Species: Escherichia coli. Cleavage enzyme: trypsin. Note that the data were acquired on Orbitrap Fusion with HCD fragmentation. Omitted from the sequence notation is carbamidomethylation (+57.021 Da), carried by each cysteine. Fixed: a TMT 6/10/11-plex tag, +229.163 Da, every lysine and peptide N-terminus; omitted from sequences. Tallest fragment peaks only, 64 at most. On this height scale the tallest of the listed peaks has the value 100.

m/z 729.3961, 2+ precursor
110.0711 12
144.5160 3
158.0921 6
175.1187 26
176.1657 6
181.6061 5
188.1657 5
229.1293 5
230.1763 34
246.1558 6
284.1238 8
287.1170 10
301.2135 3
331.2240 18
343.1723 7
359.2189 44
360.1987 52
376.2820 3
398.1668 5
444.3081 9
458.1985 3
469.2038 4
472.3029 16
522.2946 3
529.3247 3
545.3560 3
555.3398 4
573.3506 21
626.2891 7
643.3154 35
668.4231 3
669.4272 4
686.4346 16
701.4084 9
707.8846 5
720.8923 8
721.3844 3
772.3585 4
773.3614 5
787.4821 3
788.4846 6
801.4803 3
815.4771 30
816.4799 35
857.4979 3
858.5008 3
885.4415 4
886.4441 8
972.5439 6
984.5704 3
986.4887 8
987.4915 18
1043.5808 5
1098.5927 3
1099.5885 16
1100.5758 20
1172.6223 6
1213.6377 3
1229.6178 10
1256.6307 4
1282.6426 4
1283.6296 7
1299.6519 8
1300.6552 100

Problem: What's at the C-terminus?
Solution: The residue is arginine (R).

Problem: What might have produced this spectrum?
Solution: EITLEPADNAR
P(correct): 99%

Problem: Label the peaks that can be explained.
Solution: 175.12: y1+ +R | 246.16: y2+ +A | 360.20: y3+ +N | 643.32: y6+ +PAD | 772.36: y7+ +E | 885.44: y8+ +L | 986.49: y9+ +T | 1099.59: y10+ +I | 359.22: b1+ +E | 472.30: b2+ +I | 573.35: b3+ +T | 686.43: b4+ +L | 815.48: b5+ +E | 1098.59: b8+ +PAD | 158.09: y1-NH3+ | 229.13: y2-NH3+ | 343.17: y3-NH3+ | 458.20: y4-NH3+ | 626.29: y6-NH3+ | 555.34: b3-H2O+ | 668.42: b4-H2O+ | 331.22: a1+ | 444.31: a2+ | 545.36: a3+ | 787.48: a5+ | 720.89: p-NH3++ | 284.12: int(PAD) | 398.17: int(PADN) | 469.20: int(PADNA)

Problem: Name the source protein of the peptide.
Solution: PhoH-like protein (ybeZ, P0A9K5), residues 7 to 17.

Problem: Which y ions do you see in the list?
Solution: y1, y2, y3, y6, y7, y8, y9 and y10.

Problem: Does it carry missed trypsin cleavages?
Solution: The peptide contains none.